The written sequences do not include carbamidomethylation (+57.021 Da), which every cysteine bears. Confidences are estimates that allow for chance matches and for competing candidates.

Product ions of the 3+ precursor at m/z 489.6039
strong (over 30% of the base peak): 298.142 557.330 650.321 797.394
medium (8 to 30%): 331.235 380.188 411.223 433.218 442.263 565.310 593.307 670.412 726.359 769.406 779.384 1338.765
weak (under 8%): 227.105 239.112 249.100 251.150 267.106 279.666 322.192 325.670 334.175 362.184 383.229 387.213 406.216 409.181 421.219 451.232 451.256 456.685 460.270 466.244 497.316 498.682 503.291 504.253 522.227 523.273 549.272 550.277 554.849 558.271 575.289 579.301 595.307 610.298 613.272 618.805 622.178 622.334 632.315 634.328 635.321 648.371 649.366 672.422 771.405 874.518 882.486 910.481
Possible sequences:
  EHLAAAGFLPEALK | high, 99%
PTMs: none; Elemental formula: C68H107N17O19; Monoisotopic mass: 1465.7929 Da; Precursor error: -2.1 ppm; Share of listed intensity explained: 73%; Cleavages seen: 9 of 13; Taxon: Caulobacter vibrioides
Assigned peaks:
m/z 331.235: y_3
m/z 460.270: y_4
m/z 557.330: y_5
m/z 670.412: y_6
m/z 874.518: y_8
m/z 267.106: b_2
m/z 380.188: b_3
m/z 451.232: b_4
m/z 593.307: b_6
m/z 650.321: b_7
m/z 325.670: b_7^2
m/z 797.394: b_8
m/z 910.481: b_9
m/z 442.263: y_4-H2O
m/z 249.100: b_2-H2O
m/z 362.184: b_3-H2O
m/z 433.218: b_4-H2O
m/z 504.253: b_5-H2O
m/z 575.289: b_6-H2O
m/z 632.315: b_7-H2O
m/z 779.384: b_8-H2O
m/z 595.307: b_12-H2O^2
m/z 239.112: a_2
m/z 565.310: a_6
m/z 622.334: a_7
m/z 882.486: a_9
m/z 227.105: PE internal
m/z 251.150: HL internal
m/z 298.142: PEA internal
m/z 411.223: LPEA internal

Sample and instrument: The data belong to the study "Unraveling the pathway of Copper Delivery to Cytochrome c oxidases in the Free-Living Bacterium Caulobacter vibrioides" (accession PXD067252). The sample comes from Caulobacter vibrioides NA1000. The digest was prepared with trypsin. Measurements were performed with timsTOF Pro as the instrument.